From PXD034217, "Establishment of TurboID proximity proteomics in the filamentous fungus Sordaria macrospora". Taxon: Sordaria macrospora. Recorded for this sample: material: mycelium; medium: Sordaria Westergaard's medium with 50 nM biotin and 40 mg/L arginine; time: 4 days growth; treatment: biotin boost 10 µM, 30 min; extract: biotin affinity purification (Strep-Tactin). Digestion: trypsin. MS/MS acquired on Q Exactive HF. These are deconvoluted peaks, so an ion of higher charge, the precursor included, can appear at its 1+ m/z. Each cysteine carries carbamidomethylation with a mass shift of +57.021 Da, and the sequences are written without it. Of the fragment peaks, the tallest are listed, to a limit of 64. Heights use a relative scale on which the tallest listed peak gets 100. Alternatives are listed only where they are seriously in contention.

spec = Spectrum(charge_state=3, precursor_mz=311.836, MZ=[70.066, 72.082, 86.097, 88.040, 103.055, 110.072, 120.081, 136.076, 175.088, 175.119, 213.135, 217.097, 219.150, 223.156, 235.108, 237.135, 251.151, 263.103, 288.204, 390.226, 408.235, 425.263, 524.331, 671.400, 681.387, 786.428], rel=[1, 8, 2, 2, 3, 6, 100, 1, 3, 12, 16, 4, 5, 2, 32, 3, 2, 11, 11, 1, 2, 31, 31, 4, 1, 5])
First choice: FDFVHLR, 98%
PTMs: none; Formula: C45H64N12O10; Calculated mass: 932.4868 Da; Share of listed intensity explained: 93%; Cleavages seen: 6 of 6; Residues whose order the peaks leave open: none
Ions assigned: 72.082 = immonium V; 86.097 = immonium L/I; 88.040 = immonium D; 110.072 = immonium H; 120.081 = immonium F; 175.119 = y1; 213.135 = y3++; 223.156 = int(HL-CO); 235.108 = a2; 237.135 = int(VH); 251.151 = int(HL); 263.103 = b2; 288.204 = y2; 408.235 = y3-NH3; 425.263 = y3; 524.331 = y4; 671.400 = y5; 786.428 = y6